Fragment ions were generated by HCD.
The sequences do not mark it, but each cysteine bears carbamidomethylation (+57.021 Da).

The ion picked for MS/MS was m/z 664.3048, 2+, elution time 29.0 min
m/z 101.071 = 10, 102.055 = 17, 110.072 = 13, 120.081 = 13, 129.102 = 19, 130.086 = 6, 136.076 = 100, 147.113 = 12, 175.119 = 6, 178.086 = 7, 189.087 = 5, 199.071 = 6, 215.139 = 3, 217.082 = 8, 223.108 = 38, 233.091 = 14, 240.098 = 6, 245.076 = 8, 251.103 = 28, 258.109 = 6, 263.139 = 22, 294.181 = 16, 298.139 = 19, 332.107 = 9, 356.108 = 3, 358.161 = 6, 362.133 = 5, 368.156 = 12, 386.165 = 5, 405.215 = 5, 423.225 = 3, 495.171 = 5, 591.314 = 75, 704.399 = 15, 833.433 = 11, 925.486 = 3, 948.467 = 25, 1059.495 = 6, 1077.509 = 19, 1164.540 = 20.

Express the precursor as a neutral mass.
Mass (neutral) 1326.595 Da, computed as (m/z − 1.00728) × 2.

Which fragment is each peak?
147.113 is y1; 294.181 is y2; 423.225 is y3; 591.314 is y5; 704.399 is y6; 833.433 is y7; 948.467 is y8; 1077.509 is y9; 1164.540 is y10; 251.103 is b2; 495.171 is b4; 129.102 is y1-H2O; 130.086 is y1-NH3; 405.215 is y3-H2O; 1059.495 is y9-H2O; 233.091 is b2-H2O; 362.133 is b3-H2O; 223.108 is a2; 189.087 is internal SE-CO; 199.071 is internal SE-H2O; 217.082 is internal SE; 245.076 is internal ED; 298.139 is internal PAE; 332.107 is internal SED; 358.161 is internal DEL; 102.055 is E immonium; 120.081 is F immonium; 136.076 is Y immonium

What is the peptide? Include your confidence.
1. YSEDELPAEFK, probability 99%

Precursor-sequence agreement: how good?
Theoretical m/z 664.3063; mass error -2.2 ppm.

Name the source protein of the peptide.
Cilia- and flagella-associated protein 20 (CFAP20, Q9Y6A4), residues 172 to 182.

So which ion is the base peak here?
The ion observed at m/z 136.076 is Y immonium. It represents the immonium ion of tyrosine.